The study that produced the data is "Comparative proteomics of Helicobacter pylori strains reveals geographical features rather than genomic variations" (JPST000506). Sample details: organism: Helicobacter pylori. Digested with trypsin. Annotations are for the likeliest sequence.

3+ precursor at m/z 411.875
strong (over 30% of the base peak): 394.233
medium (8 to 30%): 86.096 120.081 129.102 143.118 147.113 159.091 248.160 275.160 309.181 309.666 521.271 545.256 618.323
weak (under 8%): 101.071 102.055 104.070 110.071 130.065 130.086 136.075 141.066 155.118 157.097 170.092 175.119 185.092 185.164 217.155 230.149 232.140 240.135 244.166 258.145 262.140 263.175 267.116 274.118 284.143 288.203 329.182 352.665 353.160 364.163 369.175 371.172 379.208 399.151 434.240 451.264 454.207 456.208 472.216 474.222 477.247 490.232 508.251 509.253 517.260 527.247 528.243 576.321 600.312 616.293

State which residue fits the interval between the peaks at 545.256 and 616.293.
The observed gap, 71.037, agrees with the residue mass of alanine (A), 71.037.

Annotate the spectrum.
y1 +K 147.113
y2 +T 248.160
y3 +W 434.240
y4 +S 521.271
y5 +P 618.323
y5++ 309.666
b2 +KE 258.145
b4 +ES 474.222
b5 +A 545.256
b6 +A 616.293
y1-H2O 129.102
y1-NH3 130.086
y5-H2O 600.312
b2-H2O 240.135
b3-H2O 369.175
b3-H2O++ 185.092
b4-H2O 456.208
b5-H2O 527.247
a2 230.149
a5 517.260
internal PSW-H2O 353.160
internal PSW 371.172
internal PSWT 472.216
imm E 102.055
imm W 159.091

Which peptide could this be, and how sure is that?
KEESAAPSWTK
Certainty: confident, 99%
Also possible: none close